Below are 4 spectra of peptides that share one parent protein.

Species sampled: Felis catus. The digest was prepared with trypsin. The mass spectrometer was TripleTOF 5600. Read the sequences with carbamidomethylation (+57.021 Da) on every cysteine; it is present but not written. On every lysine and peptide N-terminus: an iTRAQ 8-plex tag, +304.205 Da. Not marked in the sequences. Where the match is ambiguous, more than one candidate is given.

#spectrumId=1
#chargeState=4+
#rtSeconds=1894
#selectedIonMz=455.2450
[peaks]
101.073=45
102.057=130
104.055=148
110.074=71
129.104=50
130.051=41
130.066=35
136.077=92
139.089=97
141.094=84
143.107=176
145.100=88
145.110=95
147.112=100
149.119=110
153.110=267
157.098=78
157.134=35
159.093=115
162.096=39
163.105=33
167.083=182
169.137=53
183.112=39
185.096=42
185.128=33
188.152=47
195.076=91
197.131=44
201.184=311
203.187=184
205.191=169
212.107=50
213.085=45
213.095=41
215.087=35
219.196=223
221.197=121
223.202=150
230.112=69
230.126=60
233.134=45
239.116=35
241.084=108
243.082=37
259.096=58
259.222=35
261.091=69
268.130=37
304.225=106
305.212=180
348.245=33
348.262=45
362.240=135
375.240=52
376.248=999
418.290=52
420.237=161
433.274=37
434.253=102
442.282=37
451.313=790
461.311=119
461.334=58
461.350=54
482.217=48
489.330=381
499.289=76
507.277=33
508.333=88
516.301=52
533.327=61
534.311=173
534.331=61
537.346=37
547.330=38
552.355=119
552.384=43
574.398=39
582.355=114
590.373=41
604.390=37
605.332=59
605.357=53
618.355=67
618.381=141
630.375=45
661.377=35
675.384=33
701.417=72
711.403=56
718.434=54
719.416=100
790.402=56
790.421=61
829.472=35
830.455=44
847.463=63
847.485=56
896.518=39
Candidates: {"ALETQMEEMK": "near certain"}
Fragment annotation: {"104.06": "immonium M", "305.21": "cleaved tag", "348.26": "a1", "376.25": "b1", "451.31": "y1", "461.33": "a2", "489.33": "b2", "582.36": "y2", "590.37": "a3", "618.38": "b3", "701.42": "b4-H2O", "711.40": "y3", "719.42": "b4", "829.47": "b5-H2O", "830.46": "b5-NH3", "847.49": "b5"}

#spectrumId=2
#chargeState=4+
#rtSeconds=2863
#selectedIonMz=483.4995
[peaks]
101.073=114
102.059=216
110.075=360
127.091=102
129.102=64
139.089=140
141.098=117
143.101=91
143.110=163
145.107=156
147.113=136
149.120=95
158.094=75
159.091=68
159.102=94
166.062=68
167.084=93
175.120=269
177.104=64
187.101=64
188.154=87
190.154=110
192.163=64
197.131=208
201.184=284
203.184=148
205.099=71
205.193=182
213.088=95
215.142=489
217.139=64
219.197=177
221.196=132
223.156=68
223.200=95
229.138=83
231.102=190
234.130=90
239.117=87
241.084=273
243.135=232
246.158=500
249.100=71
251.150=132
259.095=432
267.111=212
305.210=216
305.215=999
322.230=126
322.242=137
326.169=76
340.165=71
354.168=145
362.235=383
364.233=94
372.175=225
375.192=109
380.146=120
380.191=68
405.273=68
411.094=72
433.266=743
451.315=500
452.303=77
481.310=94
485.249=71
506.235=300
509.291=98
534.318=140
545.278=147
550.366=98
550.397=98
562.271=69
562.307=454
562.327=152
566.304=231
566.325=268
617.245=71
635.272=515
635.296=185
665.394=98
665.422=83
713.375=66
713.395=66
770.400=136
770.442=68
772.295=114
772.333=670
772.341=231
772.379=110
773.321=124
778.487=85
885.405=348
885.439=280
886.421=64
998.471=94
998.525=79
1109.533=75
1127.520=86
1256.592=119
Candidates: {"QELEEILHEMEAR": "near certain"}
Fragment annotation: {"158.09": "y1-NH3", "175.12": "y1", "246.16": "y2", "305.21": "cleaved tag", "364.23": "int ILH", "372.18": "int ELE", "375.19": "y3", "380.19": "int LHE", "405.27": "a1", "433.27": "b1", "506.24": "y4", "534.32": "a2", "545.28": "b2-NH3", "562.31": "b2", "635.27": "y5", "713.38": "b9²⁺", "770.40": "b10-NH3²⁺", "772.34": "y6", "885.44": "y7", "998.53": "y8", "1109.53": "y9-H2O", "1256.59": "y10"}

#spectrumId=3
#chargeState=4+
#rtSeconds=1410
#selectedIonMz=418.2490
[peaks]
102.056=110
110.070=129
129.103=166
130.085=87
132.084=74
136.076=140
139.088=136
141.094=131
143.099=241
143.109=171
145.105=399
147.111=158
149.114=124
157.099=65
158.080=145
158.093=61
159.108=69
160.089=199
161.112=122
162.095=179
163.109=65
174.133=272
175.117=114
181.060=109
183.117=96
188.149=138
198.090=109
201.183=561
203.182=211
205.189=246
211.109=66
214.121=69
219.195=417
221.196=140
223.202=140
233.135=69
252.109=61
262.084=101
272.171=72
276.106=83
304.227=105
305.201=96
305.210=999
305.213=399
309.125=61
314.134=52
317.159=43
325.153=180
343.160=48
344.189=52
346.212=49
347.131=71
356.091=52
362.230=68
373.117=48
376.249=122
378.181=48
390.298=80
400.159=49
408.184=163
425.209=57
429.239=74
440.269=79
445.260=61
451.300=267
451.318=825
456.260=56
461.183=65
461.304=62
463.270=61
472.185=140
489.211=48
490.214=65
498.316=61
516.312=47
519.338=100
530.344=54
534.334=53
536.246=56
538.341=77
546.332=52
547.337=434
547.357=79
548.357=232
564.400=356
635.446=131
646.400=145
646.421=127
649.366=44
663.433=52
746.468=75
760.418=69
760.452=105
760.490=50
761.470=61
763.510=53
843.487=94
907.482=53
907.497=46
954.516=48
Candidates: {"LEVNM(ox)QALK": "near certain"}
Fragment annotation: {"102.06": "immonium E", "305.21": "cleaved tag", "390.30": "a1", "451.32": "y1", "519.34": "a2", "547.34": "b2", "564.40": "y2", "635.45": "y3", "646.40": "b3", "746.47": "y4-NH3", "760.45": "b4", "763.51": "y4", "843.49": "b5-CH4SO", "907.48": "b5"}

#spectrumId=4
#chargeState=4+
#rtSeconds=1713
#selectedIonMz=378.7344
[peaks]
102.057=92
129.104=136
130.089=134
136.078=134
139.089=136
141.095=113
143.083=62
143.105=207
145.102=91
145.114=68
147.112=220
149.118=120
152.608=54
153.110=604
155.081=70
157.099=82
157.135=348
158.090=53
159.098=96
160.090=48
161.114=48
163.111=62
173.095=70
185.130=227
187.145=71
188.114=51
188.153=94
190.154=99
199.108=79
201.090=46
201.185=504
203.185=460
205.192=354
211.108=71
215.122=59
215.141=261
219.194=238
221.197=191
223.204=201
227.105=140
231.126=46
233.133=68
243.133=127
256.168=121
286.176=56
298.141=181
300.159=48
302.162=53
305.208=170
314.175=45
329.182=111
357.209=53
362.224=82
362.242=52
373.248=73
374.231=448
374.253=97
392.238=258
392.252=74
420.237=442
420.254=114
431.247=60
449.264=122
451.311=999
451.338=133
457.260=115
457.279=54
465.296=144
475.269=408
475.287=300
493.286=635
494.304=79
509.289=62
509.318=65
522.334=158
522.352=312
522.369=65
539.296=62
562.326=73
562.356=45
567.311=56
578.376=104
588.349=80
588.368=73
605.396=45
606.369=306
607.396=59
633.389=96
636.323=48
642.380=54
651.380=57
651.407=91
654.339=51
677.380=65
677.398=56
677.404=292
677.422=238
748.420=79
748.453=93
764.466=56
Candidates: {"STIAALEAK": "near certain"}
Fragment annotation: {"286.18": "int TIA", "305.21": "cleaved tag", "357.21": "int TIAA", "374.23": "p-H2O⁴⁺", "392.24": "b1", "451.31": "y1", "465.30": "a2", "475.29": "b2-H2O", "493.29": "b2", "522.35": "y2", "578.38": "a3", "588.37": "b3-H2O", "606.37": "b3", "633.39": "y3-H2O", "651.41": "y3", "677.42": "b4", "748.45": "b5", "764.47": "y4"}

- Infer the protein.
  Myosin heavy chain 11 (MYH11, A0ABI7XLU1).